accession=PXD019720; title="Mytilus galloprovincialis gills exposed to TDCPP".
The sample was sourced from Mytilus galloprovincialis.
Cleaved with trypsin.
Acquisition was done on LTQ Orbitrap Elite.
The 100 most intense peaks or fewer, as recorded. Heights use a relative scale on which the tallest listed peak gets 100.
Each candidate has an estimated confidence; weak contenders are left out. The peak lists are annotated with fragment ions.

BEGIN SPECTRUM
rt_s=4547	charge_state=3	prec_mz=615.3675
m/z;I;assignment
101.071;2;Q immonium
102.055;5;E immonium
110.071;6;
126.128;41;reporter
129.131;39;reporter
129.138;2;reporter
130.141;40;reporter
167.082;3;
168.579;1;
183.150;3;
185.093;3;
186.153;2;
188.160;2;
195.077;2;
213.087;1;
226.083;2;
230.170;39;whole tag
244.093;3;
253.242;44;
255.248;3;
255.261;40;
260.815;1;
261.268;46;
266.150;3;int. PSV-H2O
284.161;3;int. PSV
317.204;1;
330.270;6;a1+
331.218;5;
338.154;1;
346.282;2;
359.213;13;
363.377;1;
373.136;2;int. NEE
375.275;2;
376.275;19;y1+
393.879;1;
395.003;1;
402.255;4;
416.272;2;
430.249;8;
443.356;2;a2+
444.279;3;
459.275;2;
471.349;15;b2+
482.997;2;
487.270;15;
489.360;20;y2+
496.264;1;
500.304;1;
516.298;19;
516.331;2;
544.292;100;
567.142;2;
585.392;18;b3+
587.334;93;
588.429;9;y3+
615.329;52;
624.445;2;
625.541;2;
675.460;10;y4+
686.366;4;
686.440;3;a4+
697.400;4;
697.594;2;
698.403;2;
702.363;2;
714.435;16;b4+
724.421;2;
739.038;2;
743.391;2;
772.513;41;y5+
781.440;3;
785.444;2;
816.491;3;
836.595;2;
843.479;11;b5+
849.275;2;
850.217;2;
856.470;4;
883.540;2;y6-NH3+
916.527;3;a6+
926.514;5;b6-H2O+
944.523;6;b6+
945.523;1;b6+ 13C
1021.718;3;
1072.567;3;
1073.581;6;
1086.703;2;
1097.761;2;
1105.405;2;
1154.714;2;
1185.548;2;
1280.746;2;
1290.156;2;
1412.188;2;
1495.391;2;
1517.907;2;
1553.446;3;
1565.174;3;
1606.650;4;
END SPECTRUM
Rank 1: K[TMT6plex]LNEETQPSVLK[TMT6plex]
Confidence in the match: 98%
Alternative assignments: none
Formula: C76[13C]8H144N18[15N]2O25
Matched intensity: 39%
Precursor neutral mass: 1843.081 Da
Stretches of unproven order: K1-L2